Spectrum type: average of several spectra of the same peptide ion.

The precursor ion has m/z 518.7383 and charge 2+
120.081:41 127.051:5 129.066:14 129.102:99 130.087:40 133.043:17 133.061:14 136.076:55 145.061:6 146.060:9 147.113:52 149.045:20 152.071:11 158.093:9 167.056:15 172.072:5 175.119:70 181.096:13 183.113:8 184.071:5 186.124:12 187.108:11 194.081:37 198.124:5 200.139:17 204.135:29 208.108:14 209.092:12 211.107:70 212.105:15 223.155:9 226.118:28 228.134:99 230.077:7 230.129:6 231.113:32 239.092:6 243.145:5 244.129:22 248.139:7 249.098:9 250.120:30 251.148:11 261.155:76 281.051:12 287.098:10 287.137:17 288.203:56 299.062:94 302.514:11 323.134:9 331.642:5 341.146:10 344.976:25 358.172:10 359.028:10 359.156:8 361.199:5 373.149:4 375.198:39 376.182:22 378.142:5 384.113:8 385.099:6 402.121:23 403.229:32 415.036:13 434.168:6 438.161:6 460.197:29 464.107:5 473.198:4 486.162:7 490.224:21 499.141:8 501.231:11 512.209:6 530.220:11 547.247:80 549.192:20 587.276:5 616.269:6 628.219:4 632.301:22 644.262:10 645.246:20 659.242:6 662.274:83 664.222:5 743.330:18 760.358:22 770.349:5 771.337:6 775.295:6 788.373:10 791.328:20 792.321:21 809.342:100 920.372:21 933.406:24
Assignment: VQFN[Deamidated]GNN[Deamidated]NK
Probability correct: 90%
Other candidates: VQFN[Deamidated]GN[Deamidated]NNK (confidence 5%)
The peaks do not settle the modification site.
Modifications: deamidation on N4 and deamidation on N7; Formula: C43H65N13O17; Monoisotopic mass: 1035.4621 Da; Matched intensity: 48%; Backbone bonds with an ion: 7 of 8
Fragment assignments (top candidate):
y1: 147.113
y2: 261.155
y3: 376.182
y6: 662.274
y6++: 331.642
y7: 809.342
b2: 228.134
b3: 375.198
b4: 490.224
b5: 547.247
y1-H2O: 129.102
y1-NH3: 130.087
y2-H2O: 243.145
y2-NH3: 244.129
y3-NH3: 359.156
y6-NH3: 645.246
y7-NH3: 792.321
y8-NH3: 920.372
b2-NH3: 211.107
b3-NH3: 358.172
b4-NH3: 473.198
b5-NH3: 530.220
b6-NH3: 644.262
a2: 200.139
int GN: 172.072
int NN[Deamidated]: 230.077
int N[Deamidated]GN: 287.098
int N[Deamidated]GNN[Deamidated]: 402.121
int FN[Deamidated]GN: 434.168
Imm-F: 120.081

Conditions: The sample derives from Escherichia coli. Acquired with HCD fragmentation.